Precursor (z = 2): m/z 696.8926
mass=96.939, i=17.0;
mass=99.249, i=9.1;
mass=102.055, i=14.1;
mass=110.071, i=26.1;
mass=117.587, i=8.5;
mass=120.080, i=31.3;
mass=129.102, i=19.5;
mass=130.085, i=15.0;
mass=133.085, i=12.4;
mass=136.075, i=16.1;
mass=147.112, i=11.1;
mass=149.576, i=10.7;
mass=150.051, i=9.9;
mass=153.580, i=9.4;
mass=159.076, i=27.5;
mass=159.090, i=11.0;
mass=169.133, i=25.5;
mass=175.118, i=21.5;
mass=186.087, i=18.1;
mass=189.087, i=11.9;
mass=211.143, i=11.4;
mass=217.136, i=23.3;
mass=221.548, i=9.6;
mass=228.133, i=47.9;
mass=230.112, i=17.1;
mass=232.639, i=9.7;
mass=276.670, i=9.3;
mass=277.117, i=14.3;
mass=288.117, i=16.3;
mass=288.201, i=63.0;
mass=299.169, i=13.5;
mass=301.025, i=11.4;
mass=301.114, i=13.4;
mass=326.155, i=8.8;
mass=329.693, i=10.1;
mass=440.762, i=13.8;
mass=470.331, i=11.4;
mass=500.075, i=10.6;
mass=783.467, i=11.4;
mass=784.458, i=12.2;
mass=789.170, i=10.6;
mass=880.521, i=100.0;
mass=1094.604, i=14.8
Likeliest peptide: LNADVPPLVADLR
Match probability: 99%
Competing matches: none in contention
Chemical formula: C62H105N17O19
Calculated monoisotopic mass: 1391.7773 Da
Intensity explained: 36%
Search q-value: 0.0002
Source protein: DUF948 domain-containing protein (NITMOv2_3431, A0A0K2GFT8)
Location: 43-55
Order not fixed by the main ion series: L1-N2, D4-V5, P7-D11
Peak identities: 175.118 is y1; 228.133 is b2; 288.201 is y2; 299.169 is b3; 301.114 is int NAD; 440.762 is y8 2+; 783.467 is y7; 880.521 is y8

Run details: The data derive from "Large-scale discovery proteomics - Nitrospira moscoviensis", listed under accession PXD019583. The sample material stems from Nitrospira moscoviensis. The sample: run type: fraction series; strain: M-1; genome: NZ_CP011801.1; material: cells; medium: NOB mineral salts medium with nitrite; setting: membrane bioreactor, steady state; extract: soluble protein fraction, high pH reversed-phase fractionated; fraction: high pH fraction 5. The digest was prepared with trypsin. The peptides were measured on Q Exactive.